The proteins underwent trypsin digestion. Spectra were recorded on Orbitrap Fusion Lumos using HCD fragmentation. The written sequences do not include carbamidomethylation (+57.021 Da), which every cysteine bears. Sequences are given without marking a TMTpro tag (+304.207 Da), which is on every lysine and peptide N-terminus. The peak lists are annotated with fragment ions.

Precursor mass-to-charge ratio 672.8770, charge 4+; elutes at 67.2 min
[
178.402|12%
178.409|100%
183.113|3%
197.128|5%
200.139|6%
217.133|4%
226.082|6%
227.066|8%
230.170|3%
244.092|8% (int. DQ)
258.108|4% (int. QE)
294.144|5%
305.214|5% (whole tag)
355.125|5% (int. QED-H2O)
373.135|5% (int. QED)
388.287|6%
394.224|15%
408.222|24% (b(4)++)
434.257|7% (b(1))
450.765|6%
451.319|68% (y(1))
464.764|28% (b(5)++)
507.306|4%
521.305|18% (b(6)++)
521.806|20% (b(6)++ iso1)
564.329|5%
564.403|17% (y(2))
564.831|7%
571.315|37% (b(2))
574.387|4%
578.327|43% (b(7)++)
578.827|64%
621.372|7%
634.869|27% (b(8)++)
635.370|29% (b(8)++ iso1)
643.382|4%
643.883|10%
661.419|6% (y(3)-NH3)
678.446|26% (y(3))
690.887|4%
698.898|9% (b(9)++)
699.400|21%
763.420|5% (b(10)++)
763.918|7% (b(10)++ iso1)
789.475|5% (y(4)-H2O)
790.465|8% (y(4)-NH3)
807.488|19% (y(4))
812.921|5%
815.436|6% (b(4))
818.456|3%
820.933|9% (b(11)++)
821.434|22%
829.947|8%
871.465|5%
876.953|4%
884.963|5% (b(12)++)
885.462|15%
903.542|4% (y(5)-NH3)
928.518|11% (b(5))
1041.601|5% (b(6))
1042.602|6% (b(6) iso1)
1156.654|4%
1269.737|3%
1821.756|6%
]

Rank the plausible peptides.
EHPFILNLQEDQIENLK (high, 99%)

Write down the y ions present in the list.
y1, y2, y3 and y4.

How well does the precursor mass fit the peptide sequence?
The calculated m/z comes out at 672.8768, for an error of +0.3 ppm.

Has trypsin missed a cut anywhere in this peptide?
None present.